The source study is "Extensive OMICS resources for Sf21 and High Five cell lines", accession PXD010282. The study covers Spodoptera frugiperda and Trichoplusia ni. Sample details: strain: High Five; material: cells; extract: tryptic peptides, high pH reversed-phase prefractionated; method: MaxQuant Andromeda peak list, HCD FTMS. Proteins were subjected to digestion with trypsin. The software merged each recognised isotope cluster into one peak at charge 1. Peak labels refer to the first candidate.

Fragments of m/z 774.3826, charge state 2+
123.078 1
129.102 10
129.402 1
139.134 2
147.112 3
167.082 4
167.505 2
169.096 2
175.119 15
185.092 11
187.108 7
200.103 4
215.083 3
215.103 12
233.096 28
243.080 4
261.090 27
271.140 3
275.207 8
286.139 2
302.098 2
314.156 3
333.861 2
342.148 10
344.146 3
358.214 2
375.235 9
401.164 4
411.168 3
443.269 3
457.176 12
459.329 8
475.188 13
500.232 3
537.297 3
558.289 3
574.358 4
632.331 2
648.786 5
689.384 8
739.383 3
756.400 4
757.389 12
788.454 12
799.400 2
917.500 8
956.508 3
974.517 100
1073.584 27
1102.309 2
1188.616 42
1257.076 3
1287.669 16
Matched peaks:
| m/z | ion |
|---|---|
| 147.112 | y1 +K |
| 275.207 | y2 +K |
| 459.329 | y4 +AL |
| 574.358 | y5 +D |
| 689.384 | y6 +D |
| 788.454 | y7 +V |
| 917.500 | y8 +E |
| 974.517 | y9 +G |
| 1073.584 | y10 +V |
| 537.297 | y10^2+ |
| 1188.616 | y11 +D |
| 1287.669 | y12 +V |
| 261.090 | b2 +EM |
| 475.188 | b4 +VD |
| 129.102 | y1-H2O |
| 956.508 | y9-H2O |
| 243.080 | b2-H2O |
| 342.148 | b3-H2O |
| 457.176 | b4-H2O |
| 233.096 | a2 |
| 187.108 | int VD-CO |
| 215.103 | int VD |
| 286.139 | int VGE |
| 302.098 | int DDA |
| 344.146 | int EVD |
| 401.164 | int DVGE |
ID: EMVDVGEVDDALKK, firm, 99%
Precursor error: -2.7 ppm; Matched intensity: 78%; Bond coverage: 11 of 13; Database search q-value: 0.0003; Species: Trichoplusia ni; Measured neutral mass: 1546.751 Da; Order taken from the database: E1-M2, A11-L12